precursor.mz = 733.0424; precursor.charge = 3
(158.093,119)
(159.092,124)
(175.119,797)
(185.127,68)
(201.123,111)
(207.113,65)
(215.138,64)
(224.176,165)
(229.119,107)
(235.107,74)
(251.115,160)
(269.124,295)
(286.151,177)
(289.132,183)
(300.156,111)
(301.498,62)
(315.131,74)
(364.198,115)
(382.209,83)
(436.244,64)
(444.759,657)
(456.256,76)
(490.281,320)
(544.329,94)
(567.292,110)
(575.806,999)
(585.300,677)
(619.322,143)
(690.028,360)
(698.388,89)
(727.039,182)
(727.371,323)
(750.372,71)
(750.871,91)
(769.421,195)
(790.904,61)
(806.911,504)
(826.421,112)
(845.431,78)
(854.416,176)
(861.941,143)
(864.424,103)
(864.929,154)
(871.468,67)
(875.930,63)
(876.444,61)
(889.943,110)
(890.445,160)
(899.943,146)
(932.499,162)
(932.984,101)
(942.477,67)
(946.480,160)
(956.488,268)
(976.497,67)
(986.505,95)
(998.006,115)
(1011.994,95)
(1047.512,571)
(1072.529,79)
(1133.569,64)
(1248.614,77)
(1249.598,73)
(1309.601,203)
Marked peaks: y1 at 175.119, y4 at 490.281, y5 at 619.322, y7 2+ at 444.759, y9 2+ at 575.806, y12 2+ at 750.372, y13 2+ at 806.911, y14 2+ at 864.424, y15 2+ at 899.943, y16 2+ at 956.488, y17 3+ at 690.028, b2 at 286.151, b5 at 585.300, b6 at 698.388, b7 at 769.421, b9 at 1047.512, b11 at 1309.601, b14 2+ at 854.416, b15 2+ at 889.943, b16 2+ at 946.480, b17 2+ at 1011.994, y1-NH3 at 158.093, y2-NH3 at 289.132, y7-NH3 2+ at 436.244, y8-NH3 at 986.505, y9-NH3 at 1133.569, y10-NH3 at 1248.614, b2-NH3 at 269.124, b3-NH3 at 382.209, b5-H2O at 567.292, precursor-H2O 3+ at 727.039, precursor-NH3 3+ at 727.371, int LA at 185.127, int DL-CO at 201.123, int AY-CO at 207.113, int DL at 229.119, int AY at 235.107, int LAD at 300.156, int RLAD at 456.256, y12 2+ isotope at 750.871, y14 2+ isotope at 864.929, b15 2+ isotope at 890.445
Leading candidate: ERLADLAYDFDRLEALMR (99%)
Formula: C96H153N27O30S; Share of listed intensity explained: 82%; Backbone bonds with an ion: 14 of 17; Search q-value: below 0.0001; From protein: PhzF family phenazine biosynthesis protein (OGH68_30175, A0ABY6IEA9); Protein's organism: Streptomyces peucetius; Neutral mass: 2196.105 Da; Stretches of unproven order: Y8-D9, F10-D11, R12-L13

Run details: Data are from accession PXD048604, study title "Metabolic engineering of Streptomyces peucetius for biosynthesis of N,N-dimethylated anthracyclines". This sample is of Streptomyces peucetius subsp. caesius origin. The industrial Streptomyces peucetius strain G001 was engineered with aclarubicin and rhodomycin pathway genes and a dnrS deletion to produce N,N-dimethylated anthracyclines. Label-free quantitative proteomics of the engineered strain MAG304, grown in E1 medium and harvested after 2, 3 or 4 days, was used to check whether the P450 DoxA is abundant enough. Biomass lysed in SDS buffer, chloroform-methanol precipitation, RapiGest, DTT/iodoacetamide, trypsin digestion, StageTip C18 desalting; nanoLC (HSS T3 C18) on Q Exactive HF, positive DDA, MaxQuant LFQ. Digested with trypsin. Spectra from Q Exactive HF, fragmentation method HCD.